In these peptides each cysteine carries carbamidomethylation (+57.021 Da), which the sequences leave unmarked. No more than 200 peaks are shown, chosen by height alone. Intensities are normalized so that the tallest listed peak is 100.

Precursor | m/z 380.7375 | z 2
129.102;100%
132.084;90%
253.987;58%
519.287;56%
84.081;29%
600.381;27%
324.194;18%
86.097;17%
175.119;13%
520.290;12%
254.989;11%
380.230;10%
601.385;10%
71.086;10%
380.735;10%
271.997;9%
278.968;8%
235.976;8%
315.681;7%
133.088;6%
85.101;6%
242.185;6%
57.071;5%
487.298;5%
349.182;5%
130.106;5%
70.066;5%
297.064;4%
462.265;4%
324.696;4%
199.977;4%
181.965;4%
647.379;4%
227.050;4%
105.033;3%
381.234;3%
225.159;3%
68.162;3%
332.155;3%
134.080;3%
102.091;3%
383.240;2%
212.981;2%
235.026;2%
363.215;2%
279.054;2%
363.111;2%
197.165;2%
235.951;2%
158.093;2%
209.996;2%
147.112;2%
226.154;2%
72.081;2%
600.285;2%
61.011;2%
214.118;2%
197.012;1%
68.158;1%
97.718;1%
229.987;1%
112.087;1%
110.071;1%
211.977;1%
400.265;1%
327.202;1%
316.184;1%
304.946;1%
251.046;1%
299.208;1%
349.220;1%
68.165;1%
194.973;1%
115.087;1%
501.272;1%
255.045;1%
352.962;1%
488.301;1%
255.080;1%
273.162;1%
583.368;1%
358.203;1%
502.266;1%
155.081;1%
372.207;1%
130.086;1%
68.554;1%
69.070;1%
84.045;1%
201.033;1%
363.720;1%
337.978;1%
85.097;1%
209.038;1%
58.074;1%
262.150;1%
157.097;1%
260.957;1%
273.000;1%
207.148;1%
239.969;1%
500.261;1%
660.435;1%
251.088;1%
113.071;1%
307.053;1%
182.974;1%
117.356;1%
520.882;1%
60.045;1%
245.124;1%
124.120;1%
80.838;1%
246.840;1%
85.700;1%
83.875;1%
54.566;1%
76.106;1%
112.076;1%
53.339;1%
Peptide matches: {"LKGISSR": 0.95}
PTMs: none; Elemental formula: C32H61N11O10; Calculated mass: 759.4603 Da; Mass error: +0.2 ppm; Intensity explained: 29%; Backbone bonds with an ion: 6 of 6; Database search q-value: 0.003; Protein's organism: Arabidopsis thaliana
Assigned peaks: 60.045 (imm S), 84.081 (imm K-NH3), 86.097 (imm L/I), 112.087 (imm R-NH3), 158.093 (y1-NH3+), 175.119 (y1+), 225.159 (b2-NH3+), 242.185 (b2+), 245.124 (y2-NH3+), 262.150 (y2+), 299.208 (b3+), 315.681 (y6-NH3++), 316.184 (y6-NH3++ 13C), 324.194 (y6++), 324.696 (y6++ 13C), 332.155 (y3-NH3+), 349.182 (y3+), 380.735 (prec++), 381.234 (prec++ 13C), 462.265 (y4+), 501.272 (y5-H2O+), 519.287 (y5+), 520.290 (y5+ 13C), 647.379 (y6+)

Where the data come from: This one is from Arabidopsis thaliana. Proteins were digested with trypsin. The mass spectrometer was Q Exactive.